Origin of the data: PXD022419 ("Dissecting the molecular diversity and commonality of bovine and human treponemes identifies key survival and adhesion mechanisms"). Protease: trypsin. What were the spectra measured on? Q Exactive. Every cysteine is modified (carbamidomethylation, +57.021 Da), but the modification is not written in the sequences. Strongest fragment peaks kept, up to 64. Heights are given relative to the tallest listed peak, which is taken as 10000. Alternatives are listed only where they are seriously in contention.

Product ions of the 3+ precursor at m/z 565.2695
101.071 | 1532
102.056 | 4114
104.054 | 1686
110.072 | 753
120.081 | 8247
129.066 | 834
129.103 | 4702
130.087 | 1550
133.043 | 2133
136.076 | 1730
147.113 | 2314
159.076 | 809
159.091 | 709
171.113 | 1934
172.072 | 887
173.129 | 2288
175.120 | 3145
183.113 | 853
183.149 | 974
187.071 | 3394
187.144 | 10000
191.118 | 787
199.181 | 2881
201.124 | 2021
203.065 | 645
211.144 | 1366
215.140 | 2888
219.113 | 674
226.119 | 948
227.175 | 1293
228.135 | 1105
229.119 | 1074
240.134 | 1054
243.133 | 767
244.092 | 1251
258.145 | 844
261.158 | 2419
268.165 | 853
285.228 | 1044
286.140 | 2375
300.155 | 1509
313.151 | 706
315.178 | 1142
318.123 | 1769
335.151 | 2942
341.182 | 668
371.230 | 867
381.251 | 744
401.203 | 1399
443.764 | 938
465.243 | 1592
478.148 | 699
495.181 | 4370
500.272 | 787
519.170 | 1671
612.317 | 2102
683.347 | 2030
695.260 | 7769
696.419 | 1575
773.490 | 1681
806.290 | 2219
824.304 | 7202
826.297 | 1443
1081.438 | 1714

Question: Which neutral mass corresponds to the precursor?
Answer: 1692.787 Da, obtained as 3 × (m/z − 1.00728).

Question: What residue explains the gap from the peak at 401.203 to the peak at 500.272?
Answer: The gap comes to 99.069. The residue that fits is valine (V), residue mass 99.068.

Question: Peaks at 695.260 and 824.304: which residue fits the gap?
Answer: Taking the difference yields 129.044, in agreement with glutamate (E), residue mass 129.043.

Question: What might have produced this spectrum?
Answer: TLGEVLGSIEEACCR (confidence 99%)

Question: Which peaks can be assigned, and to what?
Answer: 187.144 = a2 | 695.260 = y5 | 824.304 = y6 | 495.181 = y3 | 102.056 = immonium E | 175.120 = y1 | 335.151 = y2 | 215.140 = b2 | 286.140 = int GEV | 806.290 = y6-H2O | 133.043 = immonium C(cam) | 318.123 = y2-NH3 | 1081.438 = y9 | 300.155 = int LGE | 401.203 = b4 | 240.134 = int LGS-H2O | 371.230 = int LGSI | 258.145 = int LGS | 500.272 = b5

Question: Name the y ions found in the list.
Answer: y1, y2, y3, y5, y6 and y9.

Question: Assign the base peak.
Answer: mz=187.144; ion=a2; description=the first 2 residues (TL), charge 1+, minus CO